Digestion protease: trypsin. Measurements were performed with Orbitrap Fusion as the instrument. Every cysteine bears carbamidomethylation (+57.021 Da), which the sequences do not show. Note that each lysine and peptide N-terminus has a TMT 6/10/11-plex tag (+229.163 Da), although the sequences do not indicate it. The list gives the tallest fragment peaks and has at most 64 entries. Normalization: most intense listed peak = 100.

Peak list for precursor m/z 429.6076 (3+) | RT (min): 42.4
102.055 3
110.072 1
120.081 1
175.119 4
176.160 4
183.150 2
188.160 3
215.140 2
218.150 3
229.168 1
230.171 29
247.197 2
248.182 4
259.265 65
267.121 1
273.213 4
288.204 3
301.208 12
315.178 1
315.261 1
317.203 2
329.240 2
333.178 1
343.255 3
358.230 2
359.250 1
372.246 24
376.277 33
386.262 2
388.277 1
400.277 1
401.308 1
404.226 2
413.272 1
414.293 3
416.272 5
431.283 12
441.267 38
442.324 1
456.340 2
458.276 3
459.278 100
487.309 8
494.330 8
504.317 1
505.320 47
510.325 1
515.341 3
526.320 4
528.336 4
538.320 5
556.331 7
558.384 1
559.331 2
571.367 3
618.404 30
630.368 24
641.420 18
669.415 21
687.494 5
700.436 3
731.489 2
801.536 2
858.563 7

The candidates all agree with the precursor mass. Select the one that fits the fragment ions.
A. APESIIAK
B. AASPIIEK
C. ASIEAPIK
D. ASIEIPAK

B

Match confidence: 99%
Interpreted peaks: 459.278 (b3); 505.320 (y2); 441.267 (b3-18); 376.277 (y1); 618.404 (y3); 230.171 (intact tag); 372.246 (b2); 669.415 (b5); 641.420 (a5); 431.283 (a3); 301.208 (b1); 487.309 (y2-18); 556.331 (b4); 538.320 (b4-18); 273.213 (a1); 528.336 (a4); 102.055 (immonium E); 731.489 (y4); 359.250 (y1-17)